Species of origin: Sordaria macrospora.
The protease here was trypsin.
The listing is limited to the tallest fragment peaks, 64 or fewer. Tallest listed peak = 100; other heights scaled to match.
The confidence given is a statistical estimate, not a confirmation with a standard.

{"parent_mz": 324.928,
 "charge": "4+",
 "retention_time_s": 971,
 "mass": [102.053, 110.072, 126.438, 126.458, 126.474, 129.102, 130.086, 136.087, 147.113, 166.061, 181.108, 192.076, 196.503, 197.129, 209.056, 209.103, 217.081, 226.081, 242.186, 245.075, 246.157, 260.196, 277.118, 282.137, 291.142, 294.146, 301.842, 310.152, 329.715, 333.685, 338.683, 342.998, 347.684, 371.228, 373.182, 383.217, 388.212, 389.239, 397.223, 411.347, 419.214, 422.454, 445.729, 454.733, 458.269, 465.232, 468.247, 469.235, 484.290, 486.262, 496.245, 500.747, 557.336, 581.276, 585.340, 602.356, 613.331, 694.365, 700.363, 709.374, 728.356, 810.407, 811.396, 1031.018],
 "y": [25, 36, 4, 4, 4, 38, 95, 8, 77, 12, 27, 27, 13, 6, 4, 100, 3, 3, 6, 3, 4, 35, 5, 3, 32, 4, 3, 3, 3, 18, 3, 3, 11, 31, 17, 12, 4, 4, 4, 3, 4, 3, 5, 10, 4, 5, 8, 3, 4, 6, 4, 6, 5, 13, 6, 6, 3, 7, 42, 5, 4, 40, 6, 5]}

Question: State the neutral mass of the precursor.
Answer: It is 1295.683 Da, since (m/z − 1.00728) × 4 gives that value.

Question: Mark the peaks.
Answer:
y1 +K: 147.11
y2 +L: 260.20
y3 +E: 389.24
y10 2+: 613.33
b2 +AH: 209.10
b3 +T: 310.15
b5 +DR: 581.28
b5 2+: 291.14
b6 +I: 694.37
b6 2+: 347.68
b7 2+ +V: 397.22
b8 2+ +D: 454.73
y1-H2O: 129.10
y1-NH3: 130.09
y2-H2O: 242.19
y3-H2O: 371.23
b5-H2O 2+: 282.14
b6-H2O 2+: 338.68
b7-H2O 2+: 388.21
b8-H2O 2+: 445.73
a2: 181.11
int(TD): 217.08
int(DE): 245.08
int(TDR): 373.18
int(DRIV): 484.29
H immonium: 110.07

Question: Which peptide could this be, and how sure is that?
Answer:
1) AHTDRIVDELK - very strong

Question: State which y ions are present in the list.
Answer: y1, y2, y3 and y10.

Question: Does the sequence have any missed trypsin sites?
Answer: 1, namely after R5.